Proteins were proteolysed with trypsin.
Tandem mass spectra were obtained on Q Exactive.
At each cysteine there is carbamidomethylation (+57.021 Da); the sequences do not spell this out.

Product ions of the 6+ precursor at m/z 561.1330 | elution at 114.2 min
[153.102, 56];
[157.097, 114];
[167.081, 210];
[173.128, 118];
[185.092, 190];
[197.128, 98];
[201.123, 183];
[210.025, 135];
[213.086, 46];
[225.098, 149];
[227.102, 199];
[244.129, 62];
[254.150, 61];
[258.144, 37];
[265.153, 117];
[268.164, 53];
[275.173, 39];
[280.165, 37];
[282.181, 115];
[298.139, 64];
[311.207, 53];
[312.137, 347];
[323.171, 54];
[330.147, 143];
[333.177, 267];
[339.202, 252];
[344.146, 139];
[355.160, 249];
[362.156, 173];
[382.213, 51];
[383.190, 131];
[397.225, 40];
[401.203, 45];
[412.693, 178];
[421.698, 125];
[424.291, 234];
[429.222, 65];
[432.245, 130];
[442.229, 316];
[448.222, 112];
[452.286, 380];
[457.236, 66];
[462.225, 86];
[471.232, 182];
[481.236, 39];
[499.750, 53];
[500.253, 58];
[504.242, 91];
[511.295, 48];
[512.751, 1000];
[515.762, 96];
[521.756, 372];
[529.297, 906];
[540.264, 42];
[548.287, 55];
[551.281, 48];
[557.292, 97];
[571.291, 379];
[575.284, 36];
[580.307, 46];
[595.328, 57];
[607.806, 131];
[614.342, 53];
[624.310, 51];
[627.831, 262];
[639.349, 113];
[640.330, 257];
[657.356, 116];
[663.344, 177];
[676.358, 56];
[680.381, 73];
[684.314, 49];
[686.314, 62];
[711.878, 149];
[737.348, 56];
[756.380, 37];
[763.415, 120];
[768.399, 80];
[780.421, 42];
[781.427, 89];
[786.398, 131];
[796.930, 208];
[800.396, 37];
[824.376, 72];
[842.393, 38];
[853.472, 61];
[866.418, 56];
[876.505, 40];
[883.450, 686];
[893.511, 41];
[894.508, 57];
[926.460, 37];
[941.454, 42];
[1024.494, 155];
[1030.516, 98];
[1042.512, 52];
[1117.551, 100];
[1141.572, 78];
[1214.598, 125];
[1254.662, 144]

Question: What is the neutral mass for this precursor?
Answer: 3360.754 Da, from (m/z − 1.00728) × 6.

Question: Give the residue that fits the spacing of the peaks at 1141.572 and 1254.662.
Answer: The peaks are 113.090 apart, matching leucine or isoleucine (L/I) with residue mass 113.084.

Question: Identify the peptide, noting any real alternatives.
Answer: SHHPPQGTVTVLPALGLPMTLPSFPEQPVGEK (near certain)

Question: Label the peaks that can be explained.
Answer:
* 157.097 = VG internal
* 167.081 = PS-H2O internal
* 173.128 = TV-CO internal
* 185.092 = PS internal
* 197.128 = PV internal
* 201.123 = TV internal
* 225.098 = b2
* 227.102 = PE internal
* 254.150 = PVG internal
* 258.144 = y2-H2O
* 265.153 = y5 2+
* 268.164 = GLP internal
* 282.181 = LPA internal
* 312.137 = PMT-H2O internal
* 323.171 = PPQ internal
* 330.147 = PMT internal
* 333.177 = y3
* 339.202 = PALG internal
* 344.146 = b3-H2O
* 355.160 = PEQ internal
* 362.156 = b3
* 383.190 = PVGE internal
* 412.693 = b8-H2O 2+
* 421.698 = b8 2+
* 432.245 = y4
* 442.229 = y8 2+
* 452.286 = PALGL internal
* 462.225 = b9-H2O 2+
* 471.232 = b9 2+
* 481.236 = PPQGT internal
* 512.751 = b10-H2O 2+
* 515.762 = y9 2+
* 521.756 = b10 2+
* 529.297 = y5
* 551.281 = PEQPV internal
* 571.291 = b11 2+
* 580.307 = PPQGTV internal
* 607.806 = y11 2+
* 627.831 = b12 2+
* 639.349 = y6-H2O
* 640.330 = y6-NH3
* 657.356 = y6
* 676.358 = b13 2+
* 684.314 = b6
* 686.314 = PSFPEQ internal
* 711.878 = b14 2+
* 786.398 = y7
* 796.930 = b16 2+
* 824.376 = b8-H2O
* 842.393 = b8
* 853.472 = b17 2+
* 866.418 = y8-NH3
* 883.450 = y8
* 941.454 = b9
* 1024.494 = b10-H2O
* 1030.516 = y9
* 1042.512 = b10
* 1117.551 = y10
* 1141.572 = b11
* 1214.598 = y11
* 1254.662 = b12

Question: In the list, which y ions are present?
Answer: y3, y4, y5, y6, y7, y8, y9, y10 and y11.

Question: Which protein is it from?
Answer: Fetuin B (fetub, A0A1S3KK24), residues 428 to 459.

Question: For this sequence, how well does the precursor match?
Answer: +0.1 ppm, based on a calculated m/z of 561.1329.

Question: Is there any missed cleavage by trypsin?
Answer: Missed sites: 0.